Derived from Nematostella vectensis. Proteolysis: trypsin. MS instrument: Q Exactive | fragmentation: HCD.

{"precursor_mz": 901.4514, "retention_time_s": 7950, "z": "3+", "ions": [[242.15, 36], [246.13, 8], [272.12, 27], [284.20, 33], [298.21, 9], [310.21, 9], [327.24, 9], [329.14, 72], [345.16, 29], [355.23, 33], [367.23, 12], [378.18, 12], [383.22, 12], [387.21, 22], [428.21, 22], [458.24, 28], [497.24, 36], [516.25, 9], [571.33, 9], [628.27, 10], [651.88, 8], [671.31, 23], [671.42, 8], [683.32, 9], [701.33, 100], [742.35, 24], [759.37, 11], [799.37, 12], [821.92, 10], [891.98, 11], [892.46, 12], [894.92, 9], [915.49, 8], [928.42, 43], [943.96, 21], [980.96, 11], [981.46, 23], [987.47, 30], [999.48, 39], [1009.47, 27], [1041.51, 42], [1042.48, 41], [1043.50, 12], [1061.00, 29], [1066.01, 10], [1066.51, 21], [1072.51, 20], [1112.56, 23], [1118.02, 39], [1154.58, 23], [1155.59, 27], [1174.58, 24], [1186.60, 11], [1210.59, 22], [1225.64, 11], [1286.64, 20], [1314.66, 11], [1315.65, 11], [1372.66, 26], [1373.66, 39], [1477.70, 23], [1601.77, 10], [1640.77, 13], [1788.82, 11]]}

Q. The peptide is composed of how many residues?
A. 23 residues long.

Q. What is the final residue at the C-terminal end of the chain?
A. K = lysine.

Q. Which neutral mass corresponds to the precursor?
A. Multiplying (m/z − 1.00728) by 3 gives a neutral mass of 2701.332 Da.

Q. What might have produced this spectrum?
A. LGLALNFSVFYYEIENKPPEAC[+57.0215]K, probable

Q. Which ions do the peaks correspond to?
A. 378.18 y3 | 701.33 y6 | 1072.51 y9 | 1314.66 y11 | 1477.70 y12 | 1640.77 y13 | 943.96 y15++ | 987.47 y16++ | 1061.00 y17++ | 1118.02 y18++ | 1174.58 y19++ | 284.20 b3 | 355.23 b4 | 683.32 y6-H2O | 1286.64 y22-NH3++ | 1154.58 b20-NH3++ | 327.24 a4 | 242.15 internal GLA | 298.21 internal LAL | 497.24 internal SVFY